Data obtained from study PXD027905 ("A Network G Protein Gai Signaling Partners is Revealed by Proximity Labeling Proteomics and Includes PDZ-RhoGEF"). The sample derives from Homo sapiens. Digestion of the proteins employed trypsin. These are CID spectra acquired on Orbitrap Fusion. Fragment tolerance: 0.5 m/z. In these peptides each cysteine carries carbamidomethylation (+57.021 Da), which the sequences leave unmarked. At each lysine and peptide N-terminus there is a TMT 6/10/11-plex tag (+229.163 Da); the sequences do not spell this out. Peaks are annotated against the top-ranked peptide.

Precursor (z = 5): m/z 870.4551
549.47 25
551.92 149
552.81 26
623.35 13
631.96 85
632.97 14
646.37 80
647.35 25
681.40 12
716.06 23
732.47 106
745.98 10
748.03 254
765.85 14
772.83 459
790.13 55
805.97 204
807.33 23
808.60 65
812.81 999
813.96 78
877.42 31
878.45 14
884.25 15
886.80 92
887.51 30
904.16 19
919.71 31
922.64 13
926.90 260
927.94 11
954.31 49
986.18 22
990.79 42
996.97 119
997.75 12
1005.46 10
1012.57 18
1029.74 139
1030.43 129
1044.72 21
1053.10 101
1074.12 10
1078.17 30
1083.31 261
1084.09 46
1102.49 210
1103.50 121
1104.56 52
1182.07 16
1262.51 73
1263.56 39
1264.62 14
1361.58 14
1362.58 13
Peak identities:
ion	m/z
y6	646.37
y8	877.42
y10	1102.49
y10++	551.92
y11	1262.51
y11++	631.96
y20++	1078.17
b23+++	996.97
b25+++	1083.31
y19++ or b24+++	1029.74
y6 13C	647.35
y8 13C	878.45
y10 13C	1103.50
y11 13C	1263.56
Matches:
- KEPGPPGGSSSFLHKPFPGGPLQVCPQACPSASER (confidence 90%)
Formula: C184[13C]12H306N49[15N]3O55S2
Calculated monoisotopic mass: 4347.2501 Da
Error: -2.5 ppm
Share of listed intensity explained: 29%
Cleavages seen: 6 of 34
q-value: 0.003
Protein's organism: Homo sapiens
Neutral mass: 4347.239 Da
Order taken from the database: K1-K15, P16-Q23, P26-Q27, A28-C29, P30-R35